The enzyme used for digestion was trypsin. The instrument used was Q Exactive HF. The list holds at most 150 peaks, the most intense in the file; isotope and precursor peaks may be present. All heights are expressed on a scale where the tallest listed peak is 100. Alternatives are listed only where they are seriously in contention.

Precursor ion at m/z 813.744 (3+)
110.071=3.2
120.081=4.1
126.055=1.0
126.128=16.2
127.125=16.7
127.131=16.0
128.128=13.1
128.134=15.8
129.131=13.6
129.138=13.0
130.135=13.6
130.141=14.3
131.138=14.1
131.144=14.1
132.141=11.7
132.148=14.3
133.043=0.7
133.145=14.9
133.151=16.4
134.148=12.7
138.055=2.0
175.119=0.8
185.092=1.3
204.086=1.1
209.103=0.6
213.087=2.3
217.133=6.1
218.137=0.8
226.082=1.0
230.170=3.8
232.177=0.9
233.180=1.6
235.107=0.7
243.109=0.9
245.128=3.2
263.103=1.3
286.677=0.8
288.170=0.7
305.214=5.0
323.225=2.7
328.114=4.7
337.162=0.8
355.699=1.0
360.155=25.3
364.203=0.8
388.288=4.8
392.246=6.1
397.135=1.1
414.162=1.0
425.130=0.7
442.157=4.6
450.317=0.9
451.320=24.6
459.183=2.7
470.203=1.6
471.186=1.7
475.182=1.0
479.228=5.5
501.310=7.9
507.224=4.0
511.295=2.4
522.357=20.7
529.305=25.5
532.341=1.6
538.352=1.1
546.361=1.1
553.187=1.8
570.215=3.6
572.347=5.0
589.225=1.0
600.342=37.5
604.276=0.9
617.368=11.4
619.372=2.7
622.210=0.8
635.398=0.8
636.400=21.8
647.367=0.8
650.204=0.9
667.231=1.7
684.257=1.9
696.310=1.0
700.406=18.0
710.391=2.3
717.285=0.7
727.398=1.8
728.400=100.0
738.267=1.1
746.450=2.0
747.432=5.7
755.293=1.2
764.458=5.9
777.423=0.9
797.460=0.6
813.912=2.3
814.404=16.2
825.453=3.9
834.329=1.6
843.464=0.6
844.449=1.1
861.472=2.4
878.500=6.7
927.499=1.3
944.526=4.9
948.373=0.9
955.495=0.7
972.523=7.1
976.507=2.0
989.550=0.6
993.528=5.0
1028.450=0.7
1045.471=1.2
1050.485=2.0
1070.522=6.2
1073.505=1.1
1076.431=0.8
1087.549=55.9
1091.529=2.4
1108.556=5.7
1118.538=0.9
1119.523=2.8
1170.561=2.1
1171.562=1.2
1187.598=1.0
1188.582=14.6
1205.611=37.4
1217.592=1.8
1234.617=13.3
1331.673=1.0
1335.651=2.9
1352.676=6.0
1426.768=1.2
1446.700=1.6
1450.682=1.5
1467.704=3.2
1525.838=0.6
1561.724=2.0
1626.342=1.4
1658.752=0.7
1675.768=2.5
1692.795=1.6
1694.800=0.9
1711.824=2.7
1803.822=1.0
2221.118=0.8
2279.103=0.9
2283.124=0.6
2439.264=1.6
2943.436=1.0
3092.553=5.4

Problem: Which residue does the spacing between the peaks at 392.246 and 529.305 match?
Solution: Observed 137.059, residue mass 137.059, matched to histidine (H).

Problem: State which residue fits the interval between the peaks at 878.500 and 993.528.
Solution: The interval measures 115.028 and matches aspartate (D), residue mass 115.027.

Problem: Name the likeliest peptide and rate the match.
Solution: (tmtpro)-SHAQPFDFPDDNQNAK(tmtpro)
Probability correct: 0.99
Lower-ranked matches: -

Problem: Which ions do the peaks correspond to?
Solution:
110.071,Imm-H
120.081,Imm-F
126.128,tag reporter
127.125,tag reporter
127.131,tag reporter
128.128,tag reporter
128.134,tag reporter
129.131,tag reporter
129.138,tag reporter
130.135,tag reporter
130.141,tag reporter
131.138,tag reporter
131.144,tag reporter
132.141,tag reporter
132.148,tag reporter
133.145,tag reporter
133.151,tag reporter
134.148,tag reporter
185.092,int PD-28
209.103,int HA
213.087,int PD
217.133,int PF-28
218.137,int PF-28 M+1
235.107,int FD-28
243.109,int NQ
245.128,int PF
263.103,int FD
305.214,tag ion
328.114,int PDD
337.162,int HAQ
355.699,b4-18^2
360.155,int PFD
392.246,b1
442.157,int PDDN
451.320,y1
475.182,int DFPD
501.310,a2
507.224,int PFDF
511.295,b2-18
522.357,y2
529.305,b2
570.215,int PDDNQ
572.347,a3
600.342,b3
604.276,int PFDFP
619.372,y3-17
636.400,y3
684.257,int PDDNQN
700.406,a4
710.391,b4-18
728.400,b4
746.450,y4-18
747.432,y4-17
764.458,y4
797.460,a5
825.453,b5
861.472,y5-17
878.500,y5
944.526,a6
955.495,b6-17
972.523,b6
976.507,y6-17
993.528,y6
1070.522,b7-17
1087.549,b7
1091.529,y7-17
1108.556,y7
1187.598,y8-18
1188.582,y8-17
1205.611,y8
1217.592,b8-17
1234.617,b8
1331.673,b9
1335.651,y9-17
1352.676,y9
1446.700,b10
1450.682,y10-17
1467.704,y10
1561.724,b11
1658.752,b12-17
1675.768,b12
1694.800,y12-17
1711.824,y12
1803.822,b13